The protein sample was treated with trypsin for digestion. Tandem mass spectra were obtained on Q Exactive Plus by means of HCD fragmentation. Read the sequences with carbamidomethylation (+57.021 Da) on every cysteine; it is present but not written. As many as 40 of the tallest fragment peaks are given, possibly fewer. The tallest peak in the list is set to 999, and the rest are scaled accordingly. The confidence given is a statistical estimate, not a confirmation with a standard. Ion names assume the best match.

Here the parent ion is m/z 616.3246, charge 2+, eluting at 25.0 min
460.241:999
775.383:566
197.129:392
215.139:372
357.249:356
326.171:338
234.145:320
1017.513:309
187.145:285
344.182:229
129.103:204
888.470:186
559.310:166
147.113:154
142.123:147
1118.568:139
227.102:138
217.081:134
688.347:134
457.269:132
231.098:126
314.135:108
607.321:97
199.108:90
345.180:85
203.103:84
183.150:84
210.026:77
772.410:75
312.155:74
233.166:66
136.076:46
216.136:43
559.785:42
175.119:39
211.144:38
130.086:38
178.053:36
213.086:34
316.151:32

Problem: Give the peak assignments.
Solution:
147.113	y1
234.145	y2
460.241	y4
559.310	y5
688.347	y6
775.383	y7
888.470	y8
1017.513	y9
1118.568	y10
559.785	y10++
215.139	b2
344.182	b3
457.269	b4
772.410	b7
129.103	y1-H2O
130.086	y1-NH3
216.136	y2-H2O
345.180	y3-H2O
197.129	b2-H2O
326.171	b3-H2O
187.145	a2
607.321	parent-H2O++
199.108	int PE-CO
203.103	int TE-CO
213.086	int TE-H2O
217.081	int SE
227.102	int PE
231.098	int TE
314.135	int PES
316.151	int SEV

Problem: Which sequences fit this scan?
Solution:
1) ITEISEVPESK 0.99

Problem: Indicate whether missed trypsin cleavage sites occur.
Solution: Missed cleavages: none.

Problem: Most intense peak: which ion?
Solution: The ion at m/z 460.241 is y4, corresponding to the last 4 residues (PESK), charge 1+.

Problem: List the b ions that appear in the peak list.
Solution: b2, b3, b4 and b7.